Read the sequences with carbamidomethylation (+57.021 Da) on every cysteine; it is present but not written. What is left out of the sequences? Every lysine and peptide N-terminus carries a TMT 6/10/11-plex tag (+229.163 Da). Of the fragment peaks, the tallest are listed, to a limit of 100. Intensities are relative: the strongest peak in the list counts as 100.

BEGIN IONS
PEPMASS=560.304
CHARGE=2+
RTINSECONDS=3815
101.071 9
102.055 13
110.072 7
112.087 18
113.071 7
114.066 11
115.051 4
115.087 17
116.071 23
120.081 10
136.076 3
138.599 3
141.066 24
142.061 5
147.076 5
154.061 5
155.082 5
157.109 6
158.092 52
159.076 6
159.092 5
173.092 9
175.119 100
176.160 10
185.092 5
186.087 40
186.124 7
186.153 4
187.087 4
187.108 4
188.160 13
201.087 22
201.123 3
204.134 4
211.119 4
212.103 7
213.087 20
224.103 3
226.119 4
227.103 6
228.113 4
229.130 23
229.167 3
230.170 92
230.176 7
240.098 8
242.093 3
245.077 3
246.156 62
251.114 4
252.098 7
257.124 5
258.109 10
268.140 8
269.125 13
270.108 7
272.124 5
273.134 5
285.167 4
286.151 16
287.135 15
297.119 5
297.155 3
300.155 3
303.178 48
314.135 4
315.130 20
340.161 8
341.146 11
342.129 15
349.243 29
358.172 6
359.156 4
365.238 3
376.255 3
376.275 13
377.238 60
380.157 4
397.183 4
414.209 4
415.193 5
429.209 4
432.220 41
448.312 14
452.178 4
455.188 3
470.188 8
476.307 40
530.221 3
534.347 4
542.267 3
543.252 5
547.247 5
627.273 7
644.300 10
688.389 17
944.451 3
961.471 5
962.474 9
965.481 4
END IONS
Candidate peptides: {"FVPN(deam)EQR": "very strong, 99%"}
PTMs: deamidation on N4 | Elemental formula: C47[13C]4H79N12[15N]O15 | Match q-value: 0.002 | Protein: Large ribosomal subunit protein eL6 (RpL6, Q9V9W3) | Residues: 211-217 | Residues the ladder does not order: none
Explained peaks: 175.119 y1, 230.170 cleaved tag, 377.238 b1, 158.092 y1-NH3, 303.178 y2, 432.220 y3, 476.307 b2, 349.243 a1, 112.087 imm R-NH3, 688.389 b4, 286.151 y2-NH3, 342.129 int(PN(deam)E), 448.312 a2, 102.055 imm E, 644.300 y5, 120.081 imm F, 101.071 imm Q, 470.188 int(PN(deam)EQ), 627.273 y5-NH3, 157.109 y1-H2O, 415.193 y3-NH3, 547.247 y4, 285.167 y2-H2O, 414.209 y3-H2O, 530.221 y4-NH3

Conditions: The sample was prepared from Drosophila melanogaster. The sample: material: whole embryos; time: 3-5 h after egg laying (post-MZT); extract: iPOND streptavidin pull-down of EdU-labelled nascent chromatin; multiplexed conditions: EdU pulse and thymidine chase replicates. Enzyme: trypsin. The peptide ions were fragmented by HCD.